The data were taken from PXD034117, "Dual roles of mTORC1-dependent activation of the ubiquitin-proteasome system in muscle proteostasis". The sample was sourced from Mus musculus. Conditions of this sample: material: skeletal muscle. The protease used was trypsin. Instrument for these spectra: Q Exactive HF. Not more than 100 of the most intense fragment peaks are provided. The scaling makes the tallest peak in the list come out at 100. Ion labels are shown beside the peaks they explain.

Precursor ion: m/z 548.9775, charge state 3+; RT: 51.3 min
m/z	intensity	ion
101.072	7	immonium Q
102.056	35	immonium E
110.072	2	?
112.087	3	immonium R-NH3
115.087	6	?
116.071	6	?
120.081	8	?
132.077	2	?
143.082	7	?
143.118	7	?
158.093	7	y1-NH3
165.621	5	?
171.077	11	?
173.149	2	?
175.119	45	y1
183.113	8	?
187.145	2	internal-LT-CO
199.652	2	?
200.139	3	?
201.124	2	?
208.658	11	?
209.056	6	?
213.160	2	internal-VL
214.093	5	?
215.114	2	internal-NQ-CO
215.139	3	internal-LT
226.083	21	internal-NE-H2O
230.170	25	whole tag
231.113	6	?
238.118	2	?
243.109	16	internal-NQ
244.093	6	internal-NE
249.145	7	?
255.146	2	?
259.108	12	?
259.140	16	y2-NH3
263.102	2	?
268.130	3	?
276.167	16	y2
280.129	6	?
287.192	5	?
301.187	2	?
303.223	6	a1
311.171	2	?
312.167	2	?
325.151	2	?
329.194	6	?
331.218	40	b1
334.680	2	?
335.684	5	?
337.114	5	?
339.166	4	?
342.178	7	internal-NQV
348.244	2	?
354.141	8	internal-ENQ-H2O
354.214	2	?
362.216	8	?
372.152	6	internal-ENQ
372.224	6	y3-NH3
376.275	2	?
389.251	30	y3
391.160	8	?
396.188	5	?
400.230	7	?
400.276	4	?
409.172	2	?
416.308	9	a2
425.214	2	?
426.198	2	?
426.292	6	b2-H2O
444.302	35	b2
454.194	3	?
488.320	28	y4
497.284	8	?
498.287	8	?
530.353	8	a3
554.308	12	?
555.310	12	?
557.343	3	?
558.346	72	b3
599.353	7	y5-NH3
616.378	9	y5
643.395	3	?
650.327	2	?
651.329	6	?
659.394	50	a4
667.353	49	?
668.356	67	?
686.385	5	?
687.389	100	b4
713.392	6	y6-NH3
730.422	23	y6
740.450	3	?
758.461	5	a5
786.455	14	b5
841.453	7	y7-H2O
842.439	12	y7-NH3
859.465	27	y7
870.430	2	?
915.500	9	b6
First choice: (+229.16)-TINEVENQVLTR
Certainty: 99%
Modifications: a TMT 6/10/11-plex tag on the N-terminus | Molecular formula: C67[13C]4H122N19[15N]O24 | Share of listed intensity explained: 65% | Cleavages seen: 11 of 11 | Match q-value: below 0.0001 | Stretches of unproven order: none